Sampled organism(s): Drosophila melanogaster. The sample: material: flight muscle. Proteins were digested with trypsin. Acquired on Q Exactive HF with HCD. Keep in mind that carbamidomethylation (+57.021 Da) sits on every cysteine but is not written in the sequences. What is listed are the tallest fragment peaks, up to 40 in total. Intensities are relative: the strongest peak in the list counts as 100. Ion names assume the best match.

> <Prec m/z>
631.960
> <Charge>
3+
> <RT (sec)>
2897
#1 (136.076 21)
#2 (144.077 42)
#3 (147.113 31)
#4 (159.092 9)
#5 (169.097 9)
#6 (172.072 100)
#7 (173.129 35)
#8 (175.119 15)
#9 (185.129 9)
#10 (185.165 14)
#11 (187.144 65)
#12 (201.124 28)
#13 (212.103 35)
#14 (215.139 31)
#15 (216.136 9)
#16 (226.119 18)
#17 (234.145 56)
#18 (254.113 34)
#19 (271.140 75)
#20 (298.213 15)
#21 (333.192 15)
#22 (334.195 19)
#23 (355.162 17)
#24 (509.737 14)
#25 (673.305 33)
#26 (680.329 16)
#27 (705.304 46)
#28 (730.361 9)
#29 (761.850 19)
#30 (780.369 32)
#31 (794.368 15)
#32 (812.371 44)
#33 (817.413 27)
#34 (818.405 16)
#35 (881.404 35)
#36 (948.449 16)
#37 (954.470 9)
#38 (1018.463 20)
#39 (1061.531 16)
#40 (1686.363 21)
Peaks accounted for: y1 147.113; y2 234.145; y6 680.329; y7 794.368; y8 881.404; y9 1018.463; y9++ 509.737; y12++ 705.304; y13++ 761.850; y14++ 812.371; b2 172.072; b3 271.140; y2-H2O 216.136; y9-CH4SO 954.470; y12-CH4SO++ 673.305; y14-CH4SO++ 780.369; b3-NH3 254.113; b4-NH3 355.162; a2 144.077; internal-VT-CO 173.129; internal-TL-CO 187.144; internal-VT 201.124; internal-TL 215.139
Peptide matches:
  NGVTLFDEHSNEM(+15.99)GISK	0.99
Chemical formula: C79H124N22O30S | Monoisotopic mass: 1892.8574 Da | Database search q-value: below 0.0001 | From protein: Sideroflexin-1-3 (Sfxn1-3, Q9VN13) | Residues: 202-218 | Measured neutral mass: 1892.858 Da